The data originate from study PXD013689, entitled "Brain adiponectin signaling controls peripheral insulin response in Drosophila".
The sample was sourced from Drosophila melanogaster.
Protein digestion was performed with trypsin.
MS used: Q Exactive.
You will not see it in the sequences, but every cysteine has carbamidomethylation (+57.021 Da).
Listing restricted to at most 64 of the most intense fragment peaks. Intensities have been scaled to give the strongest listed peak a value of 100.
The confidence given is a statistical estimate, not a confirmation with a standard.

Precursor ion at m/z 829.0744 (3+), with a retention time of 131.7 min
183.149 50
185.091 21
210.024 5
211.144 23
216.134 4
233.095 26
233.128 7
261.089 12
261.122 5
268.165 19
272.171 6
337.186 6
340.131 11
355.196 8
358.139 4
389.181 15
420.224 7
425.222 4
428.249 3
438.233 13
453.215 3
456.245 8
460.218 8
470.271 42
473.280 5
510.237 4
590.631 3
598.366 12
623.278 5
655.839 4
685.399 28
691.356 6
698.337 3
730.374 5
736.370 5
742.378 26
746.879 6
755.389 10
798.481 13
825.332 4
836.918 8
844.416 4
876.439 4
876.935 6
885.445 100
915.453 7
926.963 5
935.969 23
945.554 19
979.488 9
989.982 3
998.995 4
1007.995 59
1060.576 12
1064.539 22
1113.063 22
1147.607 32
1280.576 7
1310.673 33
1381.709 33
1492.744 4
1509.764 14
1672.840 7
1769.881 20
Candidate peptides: {"EMPLGSTPYQAYSDFLSKPTPR": "99%"}
Molecular formula: C112H169N27O35S; Calculated monoisotopic mass: 2484.1995 Da; Bond coverage: 18 of 21; Source protein: Small ribosomal subunit protein uS5 (RpS2, P31009)
Fragment matches:
183.149 50 int(PL-28)
185.091 21 n/a
210.024 5 n/a
211.144 23 int(PL)
216.134 4 int(SK)
233.095 26 a2
233.128 7 int(PY-28)
261.089 12 b2
261.122 5 int(PY)
268.165 19 int(PLG)
272.171 6 y2
337.186 6 n/a
340.131 11 b3-18
355.196 8 int(PLGS)
358.139 4 b3
389.181 15 int(PYQ)
420.224 7 n/a
425.222 4 n/a
428.249 3 n/a
438.233 13 n/a
453.215 3 b4-18
456.245 8 int(PLGST)
460.218 8 int(PYQA)
470.271 42 y4
473.280 5 y8(2+)
510.237 4 b5-18
590.631 3 n/a
598.366 12 y5
623.278 5 int(PYQAY)
655.839 4 y11(2+)
685.399 28 y6
691.356 6 y12(2+)
698.337 3 n/a
730.374 5 n/a
736.370 5 n/a
742.378 26 y20(3+)
746.879 6 y13-17(2+)
755.389 10 y13(2+)
798.481 13 y7
825.332 4 n/a
836.918 8 y14(2+)
844.416 4 n/a
876.439 4 y15-18(2+)
876.935 6 y15-17(2+)
885.445 100 y15(2+)
915.453 7 n/a
926.963 5 y16-18(2+)
935.969 23 y16(2+)
945.554 19 y8
979.488 9 y17(2+)
989.982 3 n/a
998.995 4 y18-18(2+)
1007.995 59 y18(2+)
1060.576 12 y9
1064.539 22 y19(2+)
1113.063 22 y20(2+)
1147.607 32 y10
1280.576 7 n/a
1310.673 33 y11
1381.709 33 y12
1492.744 4 y13-17
1509.764 14 y13
1672.840 7 y14
1769.881 20 y15